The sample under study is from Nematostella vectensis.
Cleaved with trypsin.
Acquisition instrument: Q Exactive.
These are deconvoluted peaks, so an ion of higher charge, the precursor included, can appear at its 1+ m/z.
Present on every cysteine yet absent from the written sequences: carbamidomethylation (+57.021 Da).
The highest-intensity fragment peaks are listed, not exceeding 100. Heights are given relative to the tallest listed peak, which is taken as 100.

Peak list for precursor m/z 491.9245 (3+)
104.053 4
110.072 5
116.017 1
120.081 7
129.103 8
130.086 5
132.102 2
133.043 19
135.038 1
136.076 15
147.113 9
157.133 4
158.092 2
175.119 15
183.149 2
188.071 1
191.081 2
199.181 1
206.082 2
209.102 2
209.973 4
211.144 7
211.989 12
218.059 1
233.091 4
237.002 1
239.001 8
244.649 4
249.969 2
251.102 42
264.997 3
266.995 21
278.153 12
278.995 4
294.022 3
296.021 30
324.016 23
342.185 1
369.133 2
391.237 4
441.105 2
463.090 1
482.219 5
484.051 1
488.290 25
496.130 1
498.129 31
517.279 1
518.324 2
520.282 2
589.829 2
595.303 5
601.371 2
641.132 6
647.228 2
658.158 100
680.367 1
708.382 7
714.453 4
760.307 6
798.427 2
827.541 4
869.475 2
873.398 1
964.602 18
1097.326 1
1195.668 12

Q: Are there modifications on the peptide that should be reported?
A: No reportable modification.

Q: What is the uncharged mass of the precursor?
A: It is 1472.752 Da, since (m/z − 1.00728) × 3 gives that value.

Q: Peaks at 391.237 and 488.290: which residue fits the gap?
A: The residue mass of proline (P) is 97.053, which matches the gap of 97.053.

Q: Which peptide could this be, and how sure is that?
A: DYCAHLLIPLMK
Match probability: 99%

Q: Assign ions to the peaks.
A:
| m/z | ion |
|---|---|
| 104.053 | immonium M |
| 110.072 | immonium H |
| 129.103 | y1-H2O |
| 130.086 | y1-NH3 |
| 133.043 | immonium C(cam) |
| 136.076 | immonium Y |
| 147.113 | y1 |
| 244.649 | y4²⁺ |
| 251.102 | a2 |
| 278.153 | y2 |
| 342.185 | int. PLM |
| 369.133 | int. CAH |
| 391.237 | y3 |
| 482.219 | int. CAHL |
| 488.290 | y4 |
| 518.324 | y9²⁺ |
| 589.829 | y10-NH3²⁺ |
| 601.371 | y5 |
| 647.228 | b5 |
| 714.453 | y6 |
| 760.307 | b6 |
| 827.541 | y7 |
| 873.398 | b7 |
| 964.602 | y8 |
| 1195.668 | y10 |

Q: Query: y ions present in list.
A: y1, y2, y3, y4, y5, y6, y7, y8, y9 and y10.

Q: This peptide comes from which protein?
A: NADH dehydrogenase [ubiquinone] 1 beta subcomplex subunit 7 (NEMVEDRAFT_v1g232250, A7RTS0), residues 26 to 37.

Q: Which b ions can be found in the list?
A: b5, b6 and b7.